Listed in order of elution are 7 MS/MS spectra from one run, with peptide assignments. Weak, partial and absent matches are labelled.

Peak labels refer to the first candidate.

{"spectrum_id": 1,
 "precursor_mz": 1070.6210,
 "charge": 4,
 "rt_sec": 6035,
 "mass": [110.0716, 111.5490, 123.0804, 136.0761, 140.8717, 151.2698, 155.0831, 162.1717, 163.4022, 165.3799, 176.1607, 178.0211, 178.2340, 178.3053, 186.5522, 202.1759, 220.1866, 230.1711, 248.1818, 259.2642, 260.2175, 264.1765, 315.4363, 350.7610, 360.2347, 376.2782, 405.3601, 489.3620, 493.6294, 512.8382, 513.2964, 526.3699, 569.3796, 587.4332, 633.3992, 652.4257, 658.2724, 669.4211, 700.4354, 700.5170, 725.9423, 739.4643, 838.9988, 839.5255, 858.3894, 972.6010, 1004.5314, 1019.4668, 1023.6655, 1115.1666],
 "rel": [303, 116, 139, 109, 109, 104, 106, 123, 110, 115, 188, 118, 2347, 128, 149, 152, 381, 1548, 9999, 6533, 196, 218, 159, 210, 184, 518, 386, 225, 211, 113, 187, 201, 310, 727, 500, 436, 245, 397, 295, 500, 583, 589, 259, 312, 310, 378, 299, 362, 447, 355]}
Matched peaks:
376.28	y1 +K(tmt)
489.36	y2 +L
652.43	y3 +Y
739.46	y4 +S
587.43	b1 +(tmt)-K(tmt)
700.52	b2 +L
350.76	b2++
1023.67	b5 +PPE
633.40	b7++ +IE
725.94	b9++ +AN
110.07	immonium H
136.08	immonium Y
230.17	whole tag
What it could be:
- (tmt)-K(tmt)LPPEIEANLNAHYGLDK(tmt)PLFVQYVSYLK(tmt) via the M+3 peak	75%
- (tmt)-K(tmt)LPPEIEANLN(deam)AHYGLDK(tmt)PLFVQYVSYLK(tmt) via the M+2 peak	10%
- (tmt)-K(tmt)LPPEIEANLNAHYGLDK(tmt)PLFVQ(deam)YVSYLK(tmt) via the M+2 peak	5%
Either deamidation, or the instrument picked a heavier isotope.
Protein: Oligopeptide transport system permease protein OppB (oppB, P24138); Protein's organism: Bacillus subtilis

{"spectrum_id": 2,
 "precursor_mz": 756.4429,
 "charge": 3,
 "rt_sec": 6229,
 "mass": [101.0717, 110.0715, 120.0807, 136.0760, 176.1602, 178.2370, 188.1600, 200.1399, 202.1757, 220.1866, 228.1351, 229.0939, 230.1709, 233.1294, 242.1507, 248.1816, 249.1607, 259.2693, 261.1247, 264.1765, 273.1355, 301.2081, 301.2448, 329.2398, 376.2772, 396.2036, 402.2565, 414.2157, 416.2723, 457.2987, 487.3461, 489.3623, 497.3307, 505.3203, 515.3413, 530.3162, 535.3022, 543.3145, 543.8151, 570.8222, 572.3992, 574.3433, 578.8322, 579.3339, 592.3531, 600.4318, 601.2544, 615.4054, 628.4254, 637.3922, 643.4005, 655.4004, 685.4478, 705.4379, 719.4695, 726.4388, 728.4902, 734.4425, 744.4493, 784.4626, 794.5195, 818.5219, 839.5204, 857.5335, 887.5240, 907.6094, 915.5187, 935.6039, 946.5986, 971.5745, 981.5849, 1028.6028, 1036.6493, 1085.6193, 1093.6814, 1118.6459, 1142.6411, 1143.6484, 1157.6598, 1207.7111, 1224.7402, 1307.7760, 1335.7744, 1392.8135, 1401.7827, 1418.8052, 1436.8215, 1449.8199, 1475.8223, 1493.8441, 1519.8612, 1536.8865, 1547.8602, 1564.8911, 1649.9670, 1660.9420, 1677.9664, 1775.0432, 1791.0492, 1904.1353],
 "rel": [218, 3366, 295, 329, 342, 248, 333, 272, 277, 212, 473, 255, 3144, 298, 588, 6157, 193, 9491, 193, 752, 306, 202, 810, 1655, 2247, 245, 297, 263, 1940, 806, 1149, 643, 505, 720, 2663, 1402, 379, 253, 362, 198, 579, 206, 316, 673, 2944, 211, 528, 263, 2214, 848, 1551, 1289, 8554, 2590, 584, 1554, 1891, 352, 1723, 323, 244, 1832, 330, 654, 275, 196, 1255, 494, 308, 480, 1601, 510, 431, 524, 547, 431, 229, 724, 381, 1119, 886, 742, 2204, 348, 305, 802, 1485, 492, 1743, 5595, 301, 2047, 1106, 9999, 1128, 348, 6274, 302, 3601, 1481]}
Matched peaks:
376.28	y1 +K(tmt)
489.36	y2 +L
329.24	b1 +(tmt)-V
457.30	b2 +Q
655.40	b4 +PT
915.52	b6 +PY
1028.60	b7 +I
1142.64	b8 +N
572.40	y3-CH4SO
719.47	y4-CH4SO
946.60	y6-CH4SO
637.39	b4-H2O
734.44	b5-H2O
301.24	a1
887.52	a6
101.07	immonium Q
120.08	immonium F
136.08	immonium Y
230.17	whole tag
1143.65	b8 M+1
What it could be:
- (tmt)-VQPTPYININIFM(ox)LK(tmt) via the M+2 peak	85%
Share of listed intensity explained: 13%; Bonds covered: 8 of 14; Protein: Uncharacterized protein YozN (yozN, O31846); Protein's organism: Bacillus subtilis

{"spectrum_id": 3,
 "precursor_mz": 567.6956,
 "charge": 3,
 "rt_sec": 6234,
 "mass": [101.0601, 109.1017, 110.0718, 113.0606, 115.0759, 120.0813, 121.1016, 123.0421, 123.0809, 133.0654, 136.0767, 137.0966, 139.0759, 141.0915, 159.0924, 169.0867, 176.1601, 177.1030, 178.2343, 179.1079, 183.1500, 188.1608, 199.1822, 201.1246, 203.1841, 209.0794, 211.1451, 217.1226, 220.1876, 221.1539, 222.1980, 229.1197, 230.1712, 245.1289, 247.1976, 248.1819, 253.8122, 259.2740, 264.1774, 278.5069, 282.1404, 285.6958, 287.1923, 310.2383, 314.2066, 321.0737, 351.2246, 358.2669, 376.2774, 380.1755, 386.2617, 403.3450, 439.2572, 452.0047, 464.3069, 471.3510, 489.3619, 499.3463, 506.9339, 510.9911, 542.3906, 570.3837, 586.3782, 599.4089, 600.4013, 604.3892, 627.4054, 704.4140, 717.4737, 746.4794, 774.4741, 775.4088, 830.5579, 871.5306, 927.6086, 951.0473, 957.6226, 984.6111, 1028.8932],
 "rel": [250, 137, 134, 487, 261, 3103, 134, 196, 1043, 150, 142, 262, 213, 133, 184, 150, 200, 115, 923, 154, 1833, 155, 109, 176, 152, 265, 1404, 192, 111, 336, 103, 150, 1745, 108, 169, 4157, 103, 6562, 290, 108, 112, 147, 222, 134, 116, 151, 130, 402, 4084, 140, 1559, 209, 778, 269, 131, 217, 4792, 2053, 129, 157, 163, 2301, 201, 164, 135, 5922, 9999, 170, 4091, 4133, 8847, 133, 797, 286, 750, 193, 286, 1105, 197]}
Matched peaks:
376.28	y1 +K(tmt)
489.36	y2 +I
604.39	y3 +D
717.47	y4 +I
830.56	y5 +L
927.61	y6 +P
464.31	y6++
287.19	b1 +(tmt)-G
386.26	b2 +V
499.35	b3 +L
570.38	b4 +A
627.41	b5 +G
774.47	b6 +F
871.53	b7 +P
984.61	b8 +L
586.38	y3-H2O
358.27	a2
471.35	a3
542.39	a4
599.41	a5
746.48	a6
183.15	int. PL-CO
201.12	int. ID-CO
211.15	int. PL
229.12	int. ID
245.13	int. FP
439.26	int. PLID
120.08	immonium F
230.17	whole tag
What it could be:
- (tmt)-GVLAGFPLIDIK(tmt)	99%
Share of listed intensity explained: 75%; Bonds covered: 11 of 11; Protein: Elongation factor G (fusA, P80868); Protein's organism: Bacillus subtilis; Peptide ends: one end was not made by the enzyme

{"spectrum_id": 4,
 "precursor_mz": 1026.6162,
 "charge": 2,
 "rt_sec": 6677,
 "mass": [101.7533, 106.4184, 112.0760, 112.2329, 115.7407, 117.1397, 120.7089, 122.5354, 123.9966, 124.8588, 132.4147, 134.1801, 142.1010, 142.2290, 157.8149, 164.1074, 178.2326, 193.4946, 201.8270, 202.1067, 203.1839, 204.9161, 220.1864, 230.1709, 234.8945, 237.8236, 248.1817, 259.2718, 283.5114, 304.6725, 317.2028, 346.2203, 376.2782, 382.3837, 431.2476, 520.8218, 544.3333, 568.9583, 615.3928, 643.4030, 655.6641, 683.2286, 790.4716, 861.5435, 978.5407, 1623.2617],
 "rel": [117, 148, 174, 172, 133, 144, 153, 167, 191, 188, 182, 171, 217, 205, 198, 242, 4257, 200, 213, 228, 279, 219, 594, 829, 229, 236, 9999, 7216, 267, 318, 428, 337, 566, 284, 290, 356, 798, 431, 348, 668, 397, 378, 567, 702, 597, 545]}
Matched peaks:
376.28	y1 +K(tmt)
861.54	y5
317.20	b1 +(tmt)-S
431.25	b2 +N
544.33	b3 +L
643.40	b4 +V
790.47	b5 +F
978.54	b7 +MG
230.17	whole tag
What it could be:
- (tmt)-SNLVFMGVLPLQFK(tmt) via the M+1 peak	80%

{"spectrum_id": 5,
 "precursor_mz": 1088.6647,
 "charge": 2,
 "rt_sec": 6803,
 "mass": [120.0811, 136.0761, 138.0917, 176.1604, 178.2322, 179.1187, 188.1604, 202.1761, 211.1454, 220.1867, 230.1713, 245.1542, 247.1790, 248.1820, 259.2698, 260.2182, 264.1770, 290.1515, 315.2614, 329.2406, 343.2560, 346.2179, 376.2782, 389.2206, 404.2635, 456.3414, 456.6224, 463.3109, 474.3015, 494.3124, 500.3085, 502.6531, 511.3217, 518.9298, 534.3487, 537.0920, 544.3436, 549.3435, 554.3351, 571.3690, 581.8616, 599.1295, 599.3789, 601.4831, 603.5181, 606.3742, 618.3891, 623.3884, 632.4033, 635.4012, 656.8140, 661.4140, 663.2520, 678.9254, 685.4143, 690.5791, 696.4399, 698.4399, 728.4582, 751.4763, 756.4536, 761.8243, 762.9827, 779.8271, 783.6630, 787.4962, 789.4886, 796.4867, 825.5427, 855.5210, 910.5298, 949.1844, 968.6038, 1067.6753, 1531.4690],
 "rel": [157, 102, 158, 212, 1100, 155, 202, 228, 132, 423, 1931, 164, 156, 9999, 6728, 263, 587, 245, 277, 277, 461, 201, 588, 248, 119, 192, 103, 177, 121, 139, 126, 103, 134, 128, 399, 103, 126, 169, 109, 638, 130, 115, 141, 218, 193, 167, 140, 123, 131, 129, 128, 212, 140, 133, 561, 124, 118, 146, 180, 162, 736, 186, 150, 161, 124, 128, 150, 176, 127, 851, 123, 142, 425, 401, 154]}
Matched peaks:
376.28	y1 +K(tmt)
463.31	y2 +S
534.35	y3 +A
796.49	y5 +YV
910.53	y6 +N
343.26	b1 +(tmt)-I
456.34	b2 +L
571.37	b3 +D
685.41	b4 +N
756.45	b5 +A
855.52	b6 +V
968.60	b7 +I
1067.68	b8 +V
315.26	a1
728.46	a5
136.08	immonium Y
230.17	whole tag
What it could be:
- (tmt)-ILDNAVIVVVNYVASK(tmt) via the M+1 peak	99%
Share of listed intensity explained: 23%; Bonds covered: 13 of 15; Protein: Uncharacterized membrane protein YwcD (ywcD, P39602); Protein's organism: Bacillus subtilis

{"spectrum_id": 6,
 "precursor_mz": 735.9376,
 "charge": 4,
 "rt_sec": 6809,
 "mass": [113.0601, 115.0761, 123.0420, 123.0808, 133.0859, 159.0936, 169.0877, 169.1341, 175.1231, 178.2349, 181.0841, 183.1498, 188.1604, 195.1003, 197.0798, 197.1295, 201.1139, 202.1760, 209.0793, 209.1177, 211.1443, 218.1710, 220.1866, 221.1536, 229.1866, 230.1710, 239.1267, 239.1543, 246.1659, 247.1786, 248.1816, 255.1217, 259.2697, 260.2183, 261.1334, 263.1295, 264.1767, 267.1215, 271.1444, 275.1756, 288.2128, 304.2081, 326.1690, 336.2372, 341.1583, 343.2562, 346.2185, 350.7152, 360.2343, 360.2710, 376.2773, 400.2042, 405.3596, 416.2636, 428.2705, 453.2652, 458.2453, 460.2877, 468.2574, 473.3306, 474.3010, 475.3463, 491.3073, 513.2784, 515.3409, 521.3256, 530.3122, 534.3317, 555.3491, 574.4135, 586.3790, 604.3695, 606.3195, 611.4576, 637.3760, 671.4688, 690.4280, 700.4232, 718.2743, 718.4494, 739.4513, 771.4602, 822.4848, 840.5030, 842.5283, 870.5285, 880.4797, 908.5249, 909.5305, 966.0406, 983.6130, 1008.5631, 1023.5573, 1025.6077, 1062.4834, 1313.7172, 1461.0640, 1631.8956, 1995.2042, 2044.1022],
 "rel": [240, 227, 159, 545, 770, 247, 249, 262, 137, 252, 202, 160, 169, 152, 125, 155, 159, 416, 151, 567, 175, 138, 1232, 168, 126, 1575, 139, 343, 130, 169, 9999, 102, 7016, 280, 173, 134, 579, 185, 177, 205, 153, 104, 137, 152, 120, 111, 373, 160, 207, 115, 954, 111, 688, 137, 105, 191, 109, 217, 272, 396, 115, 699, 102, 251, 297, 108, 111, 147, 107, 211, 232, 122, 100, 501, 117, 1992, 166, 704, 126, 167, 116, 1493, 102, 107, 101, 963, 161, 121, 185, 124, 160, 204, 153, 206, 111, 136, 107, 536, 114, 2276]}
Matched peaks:
376.28	y1 +K(tmt)
475.35	y2 +V
574.41	y3 +V
671.47	y4 +P
336.24	y4++
908.52	y15++
515.34	b3 +(tmt)-TAL
586.38	b4 +A
700.42	b5 +N
771.46	b6 +A
870.53	b7 +V
983.61	b8 +I
1631.90	b15
2044.10	b19
842.53	a7
230.17	whole tag
What it could be:
- (tmt)-TALANAVIAAAANIDQLGNIIPVVK(tmt) plus a sodium ion in place of a proton (+21.982 Da), site not determined	90%
Protein: Flavohemoprotein (hmp, P49852); Protein's organism: Bacillus subtilis

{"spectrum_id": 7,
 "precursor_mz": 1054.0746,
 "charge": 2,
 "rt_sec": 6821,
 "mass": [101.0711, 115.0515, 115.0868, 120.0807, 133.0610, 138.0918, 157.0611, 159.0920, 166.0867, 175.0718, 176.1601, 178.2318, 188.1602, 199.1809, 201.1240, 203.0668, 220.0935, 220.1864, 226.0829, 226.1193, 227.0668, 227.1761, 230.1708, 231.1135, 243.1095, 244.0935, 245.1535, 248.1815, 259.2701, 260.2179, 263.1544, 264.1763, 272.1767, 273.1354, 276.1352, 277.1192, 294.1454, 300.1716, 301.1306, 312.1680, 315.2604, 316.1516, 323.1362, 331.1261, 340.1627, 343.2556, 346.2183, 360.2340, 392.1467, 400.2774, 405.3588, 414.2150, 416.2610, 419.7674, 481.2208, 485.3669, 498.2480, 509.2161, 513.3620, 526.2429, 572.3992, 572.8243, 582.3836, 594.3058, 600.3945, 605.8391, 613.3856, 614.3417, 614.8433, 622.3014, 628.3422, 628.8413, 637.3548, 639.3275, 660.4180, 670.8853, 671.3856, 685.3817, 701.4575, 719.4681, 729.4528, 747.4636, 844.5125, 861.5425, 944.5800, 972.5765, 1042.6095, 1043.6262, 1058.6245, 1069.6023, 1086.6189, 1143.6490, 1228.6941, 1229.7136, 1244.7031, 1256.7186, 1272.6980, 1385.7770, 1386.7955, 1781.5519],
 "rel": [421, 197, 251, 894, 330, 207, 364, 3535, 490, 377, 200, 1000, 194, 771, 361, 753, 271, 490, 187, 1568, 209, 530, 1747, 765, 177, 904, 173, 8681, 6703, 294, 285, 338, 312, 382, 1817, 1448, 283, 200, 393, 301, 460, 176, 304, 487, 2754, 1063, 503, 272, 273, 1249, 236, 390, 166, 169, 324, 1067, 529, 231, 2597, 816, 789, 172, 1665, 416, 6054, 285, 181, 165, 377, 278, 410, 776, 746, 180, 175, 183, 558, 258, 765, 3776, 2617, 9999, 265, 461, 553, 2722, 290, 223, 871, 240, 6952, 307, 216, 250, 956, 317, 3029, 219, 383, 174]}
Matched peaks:
166.09	y1 +F
294.15	y2 +Q
343.26	b1 +(tmt)-L
400.28	b2 +G
513.36	b3 +L
600.39	b4 +S
747.46	b5 +F
844.51	b6 +P
972.58	b7 +Q
1086.62	b8 +N
1272.70	b9 +W
1385.78	b10 +L
276.14	y2-H2O
277.12	y2-NH3
392.15	y3-NH3
582.38	b4-H2O
729.45	b5-H2O
315.26	a1
485.37	a3
572.40	a4
719.47	a5
944.58	a7
1058.62	a8
1244.70	a9
175.07	int. SD-CO
199.18	int. LL-CO
201.12	int. LS
203.07	int. SD
226.12	int. PQ
227.18	int. LL
243.11	int. QN
244.09	int. DQ
272.18	int. WL-CO
273.14	int. NW-CO
300.17	int. WL
301.13	int. NW
316.15	int. LSD
331.13	int. SDQ
340.16	int. PQN
414.22	int. NWL
526.24	int. PQNW
639.33	int. PQNWL
101.07	immonium Q
120.08	immonium F
159.09	immonium W
230.17	whole tag
What it could be:
- (tmt)-LGLSFPQNWLLLSDQF	99%
Share of listed intensity explained: 68%; Bonds covered: 12 of 15; Peptide ends: one end was not made by the enzyme

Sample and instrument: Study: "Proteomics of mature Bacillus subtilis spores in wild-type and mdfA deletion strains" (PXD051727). Sample: Bacillus subtilis PY79. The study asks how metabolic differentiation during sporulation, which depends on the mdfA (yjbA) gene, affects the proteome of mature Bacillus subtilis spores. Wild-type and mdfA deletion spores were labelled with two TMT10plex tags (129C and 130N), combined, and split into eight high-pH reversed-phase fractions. Sample details: strain: PY79; material: mature spores; extract: high pH reversed-phase peptide fraction; fraction: 8. Proteolysis was carried out with trypsin. Data acquired on Orbitrap Fusion.